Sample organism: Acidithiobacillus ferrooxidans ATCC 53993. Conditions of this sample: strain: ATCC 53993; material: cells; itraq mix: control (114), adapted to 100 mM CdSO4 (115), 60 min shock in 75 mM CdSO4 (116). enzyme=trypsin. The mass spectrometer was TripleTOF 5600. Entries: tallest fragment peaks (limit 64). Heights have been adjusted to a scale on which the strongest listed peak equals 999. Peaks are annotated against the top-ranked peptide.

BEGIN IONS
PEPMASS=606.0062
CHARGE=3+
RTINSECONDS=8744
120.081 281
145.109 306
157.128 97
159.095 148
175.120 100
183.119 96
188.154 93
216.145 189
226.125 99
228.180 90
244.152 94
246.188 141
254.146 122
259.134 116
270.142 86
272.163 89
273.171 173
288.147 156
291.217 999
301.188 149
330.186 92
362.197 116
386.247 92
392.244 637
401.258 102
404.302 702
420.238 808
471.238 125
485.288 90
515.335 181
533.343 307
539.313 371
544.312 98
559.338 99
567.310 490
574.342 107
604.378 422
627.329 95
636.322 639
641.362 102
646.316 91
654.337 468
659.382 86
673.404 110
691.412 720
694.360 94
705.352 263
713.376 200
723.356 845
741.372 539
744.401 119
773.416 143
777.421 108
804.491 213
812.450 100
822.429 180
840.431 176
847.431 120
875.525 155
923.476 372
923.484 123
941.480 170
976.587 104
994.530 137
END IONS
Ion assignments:
- 291.217: y1 +K(itraq4)
- 404.302: y2 +L
- 533.343: y3 +E
- 604.378: y4 +A
- 691.412: y5 +S
- 804.491: y6 +L
- 875.525: y7 +A
- 976.587: y8 +T
- 216.145: b1 +(itraq4)-A
- 273.171: b2 +G
- 420.238: b3 +F
- 567.310: b4 +F
- 654.337: b5 +S
- 741.372: b6 +S
- 840.431: b7 +V
- 941.480: b8 +T
- 515.335: y3-H2O
- 673.404: y5-H2O
- 636.322: b5-H2O
- 723.356: b6-H2O
- 822.429: b7-H2O
- 923.476: b8-H2O
- 994.530: b9-H2O
- 188.154: a1
- 392.244: a3
- 539.313: a4
- 713.376: a6
- 272.163: int. VTA
- 120.081: immonium F
- 145.109: tag ion
Candidates, best first:
#1 (itraq4)-AGFFSSVTALSAELK(itraq4) | 0.99
Modified residues: an iTRAQ 4-plex tag on the N-terminus and an iTRAQ 4-plex tag on K15 | Elemental formula: C78[13C]6H134N18[15N]2O24 | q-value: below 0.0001 | Order not fixed by the main ion series: none